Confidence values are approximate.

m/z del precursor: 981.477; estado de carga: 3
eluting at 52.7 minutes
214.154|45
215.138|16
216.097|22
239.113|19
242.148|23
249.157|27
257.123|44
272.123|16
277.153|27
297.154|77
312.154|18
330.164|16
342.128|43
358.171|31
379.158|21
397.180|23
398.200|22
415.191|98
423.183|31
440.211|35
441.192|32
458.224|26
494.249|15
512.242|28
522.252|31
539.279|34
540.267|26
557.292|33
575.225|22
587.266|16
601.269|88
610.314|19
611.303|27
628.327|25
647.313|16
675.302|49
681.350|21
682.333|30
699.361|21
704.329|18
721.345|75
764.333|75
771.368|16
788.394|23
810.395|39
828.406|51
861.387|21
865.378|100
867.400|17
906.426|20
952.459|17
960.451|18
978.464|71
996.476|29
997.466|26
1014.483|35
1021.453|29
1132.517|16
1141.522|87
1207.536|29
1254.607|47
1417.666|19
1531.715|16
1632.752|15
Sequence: QIDTVAAEWPAQTNYLYLTYWGTTH
Confidence: 99%
Molecular formula: C137H192N32O41
Monoisotopic mass: 2941.3923 Da
Explained intensity: 79%
Bonds covered: 19 of 24
From protein: Multifunctional protein CAD (CAD, P27708)
Species: Homo sapiens
Order not fixed by the main ion series: Q1-I2, D3-T4, P10-Q12, T24-H25
Fragment annotation:
214.154|45 a2
215.138|16 internal LT
216.097|22 internal TN
239.113|19 y2-H2O
242.148|23 b2
249.157|27 internal YL-CO
257.123|44 y2
272.123|16 internal AAE
277.153|27 internal YL
297.154|77 internal PAQ
312.154|18 internal IDT-H2O
330.164|16 internal IDT
342.128|43 unknown
358.171|31 y3
379.158|21 internal TNY
397.180|23 y4-H2O
398.200|22 internal PAQT
415.191|98 y4
423.183|31 unknown
440.211|35 b4-H2O
441.192|32 b4-NH3
458.224|26 b4
494.249|15 unknown
512.242|28 internal PAQTN
522.252|31 unknown
539.279|34 b5-H2O
540.267|26 b5-NH3
557.292|33 b5
575.225|22 unknown
587.266|16 unknown
601.269|88 y5
610.314|19 b6-H2O
611.303|27 b6-NH3
628.327|25 b6
647.313|16 unknown
675.302|49 internal PAQTNY
681.350|21 b7-H2O
682.333|30 b7-NH3
699.361|21 b7
704.329|18 unknown
721.345|75 unknown
764.333|75 y6
771.368|16 unknown
788.394|23 unknown
810.395|39 b8-H2O
828.406|51 b8
861.387|21 unknown
865.378|100 y7
867.400|17 unknown
906.426|20 unknown
952.459|17 unknown
960.451|18 y8-H2O
978.464|71 y8
996.476|29 b9-H2O
997.466|26 b9-NH3
1014.483|35 b9
1021.453|29 unknown
1132.517|16 unknown
1141.522|87 y9
1207.536|29 unknown
1254.607|47 y10
1417.666|19 y11
1531.715|16 y12
1632.752|15 y13

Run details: Material from Homo sapiens was analysed. Sample details: strain: HepG2; material: cell lysate; genotype: stable expression of FLAG-tagged CAD; treatment: pull-down with bait FLAG-CAD; extract: anti-FLAG M2 affinity purification, on-bead tryptic digest. Proteolysis was carried out with trypsin. Tandem mass spectra were obtained on Q Exactive by means of HCD fragmentation.